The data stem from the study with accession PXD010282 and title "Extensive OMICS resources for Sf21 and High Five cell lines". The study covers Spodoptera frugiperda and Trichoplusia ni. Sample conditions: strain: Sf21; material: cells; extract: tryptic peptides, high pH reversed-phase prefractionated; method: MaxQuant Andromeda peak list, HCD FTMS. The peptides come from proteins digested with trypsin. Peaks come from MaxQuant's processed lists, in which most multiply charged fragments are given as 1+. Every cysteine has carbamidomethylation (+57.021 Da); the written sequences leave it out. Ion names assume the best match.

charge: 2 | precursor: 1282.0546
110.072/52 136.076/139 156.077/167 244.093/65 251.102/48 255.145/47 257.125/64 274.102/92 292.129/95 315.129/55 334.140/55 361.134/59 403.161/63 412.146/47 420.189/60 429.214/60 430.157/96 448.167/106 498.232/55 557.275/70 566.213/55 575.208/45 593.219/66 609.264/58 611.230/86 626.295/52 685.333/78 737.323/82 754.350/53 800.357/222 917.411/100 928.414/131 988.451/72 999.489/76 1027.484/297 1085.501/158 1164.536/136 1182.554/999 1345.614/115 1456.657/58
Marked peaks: 110.072 (immonium H), 136.076 (immonium Y), 156.077 (y1), 244.093 (b3-H2O), 251.102 (YS internal), 255.145 (y2), 257.125 (QQ internal), 274.102 (SAD internal), 292.129 (YQ internal), 315.129 (b4-H2O), 361.134 (SSAD internal), 420.189 (YQQ internal), 429.214 (YPPA internal), 430.157 (b5-H2O), 448.167 (b5), 498.232 (y4), 557.275 (PPAYQ internal), 593.219 (b6-H2O), 609.264 (y5-NH3), 611.230 (b6), 626.295 (y5), 685.333 (PPAYQQ internal), 737.323 (y6-NH3), 754.350 (y6), 917.411 (y7), 988.451 (y8), 1085.501 (y9), 1164.536 (y10-H2O), 1182.554 (y10), 1345.614 (y11), 1456.657 (y12-NH3)
Candidates: {"SSSADYSTYQQYPPAYQQDQVH": "99%"}
PTMs: none
Elemental formula: C112H155N29O41
Mass error: +0.4 ppm